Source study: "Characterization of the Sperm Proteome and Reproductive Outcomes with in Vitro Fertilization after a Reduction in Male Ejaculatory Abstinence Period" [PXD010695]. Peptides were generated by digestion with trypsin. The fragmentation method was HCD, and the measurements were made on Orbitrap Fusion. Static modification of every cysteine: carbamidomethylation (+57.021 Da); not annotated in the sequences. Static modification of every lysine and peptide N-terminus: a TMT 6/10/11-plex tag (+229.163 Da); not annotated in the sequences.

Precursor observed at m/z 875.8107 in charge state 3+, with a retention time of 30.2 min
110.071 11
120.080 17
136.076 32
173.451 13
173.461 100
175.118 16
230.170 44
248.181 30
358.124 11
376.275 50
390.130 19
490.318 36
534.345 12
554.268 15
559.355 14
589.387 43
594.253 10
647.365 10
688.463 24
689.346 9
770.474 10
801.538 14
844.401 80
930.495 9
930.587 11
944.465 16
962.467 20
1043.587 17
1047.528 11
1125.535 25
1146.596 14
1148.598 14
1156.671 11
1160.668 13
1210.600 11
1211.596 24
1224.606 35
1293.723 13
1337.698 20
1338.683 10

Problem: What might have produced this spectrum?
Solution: TQGGSQSSYVLQTEELVVNK
Posterior probability: 99%

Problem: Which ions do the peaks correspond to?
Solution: 136.08: imm(Y), 230.17: tag ion, 376.28: y1, 490.32: y2, 589.39: y3, 801.54: y5, 930.59: y6, 944.47: b8-H2O, 962.47: b8, 1125.54: b9, 1160.67: y8, 1224.61: b10, 1337.70: b11